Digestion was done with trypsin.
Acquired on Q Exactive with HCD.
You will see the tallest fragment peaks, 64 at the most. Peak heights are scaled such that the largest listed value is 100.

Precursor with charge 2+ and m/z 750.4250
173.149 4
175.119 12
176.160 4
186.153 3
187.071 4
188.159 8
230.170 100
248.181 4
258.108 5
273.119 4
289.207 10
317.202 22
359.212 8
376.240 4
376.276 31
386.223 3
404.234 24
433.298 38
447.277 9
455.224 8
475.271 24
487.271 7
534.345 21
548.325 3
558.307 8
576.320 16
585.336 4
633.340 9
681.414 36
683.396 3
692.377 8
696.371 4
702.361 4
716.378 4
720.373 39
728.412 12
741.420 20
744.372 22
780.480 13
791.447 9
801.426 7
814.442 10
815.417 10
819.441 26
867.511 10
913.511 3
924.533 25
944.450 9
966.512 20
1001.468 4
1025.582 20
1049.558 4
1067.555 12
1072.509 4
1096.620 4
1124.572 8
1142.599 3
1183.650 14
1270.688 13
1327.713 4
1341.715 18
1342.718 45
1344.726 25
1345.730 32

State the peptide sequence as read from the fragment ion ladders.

The precursor is at m/z 750.4250, its charge is 2+, and its neutral mass is 1498.835 Da.

y ions in order from the C-terminus, measured from water plus a proton (19.018):
y1 376.276: +357.258 = K(+229.16)
y2 433.298: +57.022 = G
y3 534.345: +101.047 = T
y4 681.414: +147.069 = F
y5 780.480: +99.066 = V
y6 867.511: +87.031 = S
y7 924.533: +57.022 = G
y8 1025.582: +101.049 = T
y9 1096.620: +71.038 = A
y10 1183.650: +87.030 = S
Last y -> MH+ (whole peptide): 316.19 = S with the terminal +229.16

The b ladder begins at 1.007 (a proton) and is read from the N-terminus:
b1 317.202: +316.195 = S with the terminal +229.16
b2 404.234: +87.032 = S
b3 475.271: +71.037 = A
b4 576.320: +101.049 = T
b5 633.340: +57.020 = G
b6 720.373: +87.033 = S
b7 819.441: +99.068 = V
b8 966.512: +147.071 = F
b9 1067.555: +101.043 = T
b10 1124.572: +57.017 = G
Going from the last b ion to the whole peptide (MH+ minus water): 357.26 = K(+229.16)

The peptide that matches is [TMT6plex]-SSATGSVFTGK[TMT6plex], with a calculated mass of 1498.840 Da.

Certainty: 99%
Labelled peaks:
230.170  intact tag
289.207  a1
317.202  b1
376.240  a2
376.276  y1
386.223  b2-H2O
404.234  b2
433.298  y2
447.277  a3
475.271  b3
534.345  y3
548.325  a4
558.307  b4-H2O
576.320  b4
633.340  b5
681.414  y4
692.377  a6
702.361  b6-H2O
720.373  b6
741.420  parent-H2O 2+
780.480  y5
791.447  a7
801.426  b7-H2O
819.441  b7
867.511  y6
924.533  y7
966.512  b8
1025.582  y8
1067.555  b9
1096.620  y9
1124.572  b10
1183.650  y10